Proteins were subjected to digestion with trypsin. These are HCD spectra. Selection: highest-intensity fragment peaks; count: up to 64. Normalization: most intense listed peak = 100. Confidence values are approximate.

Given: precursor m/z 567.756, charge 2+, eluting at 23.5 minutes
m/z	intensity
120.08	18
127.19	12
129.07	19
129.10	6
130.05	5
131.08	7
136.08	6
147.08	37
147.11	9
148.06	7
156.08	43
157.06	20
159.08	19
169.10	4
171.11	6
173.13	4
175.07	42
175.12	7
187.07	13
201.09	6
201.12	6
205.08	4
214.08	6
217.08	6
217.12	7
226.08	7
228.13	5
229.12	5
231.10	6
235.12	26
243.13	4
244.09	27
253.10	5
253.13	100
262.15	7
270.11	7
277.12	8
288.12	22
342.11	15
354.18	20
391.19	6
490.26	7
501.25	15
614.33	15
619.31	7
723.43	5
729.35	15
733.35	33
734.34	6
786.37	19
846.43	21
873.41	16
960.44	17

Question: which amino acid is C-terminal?
Histidine, i.e. H.

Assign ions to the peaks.
253.13 = y2, 156.08 = y1, 175.07 = b2, 147.08 = a2, 244.09 = b3-H2O, 235.12 = y2-H2O, 354.18 = y3, 157.06 = b2-H2O, 786.37 = y7, 120.08 = Imm-F, 960.44 = y9, 873.41 = y8, 501.25 = y4, 614.33 = y5, 729.35 = y6, 201.12 = DL-CO internal, 229.12 = DL internal

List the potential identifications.
SSSSGDLFTPH
Certainty: 99%
Could also be: -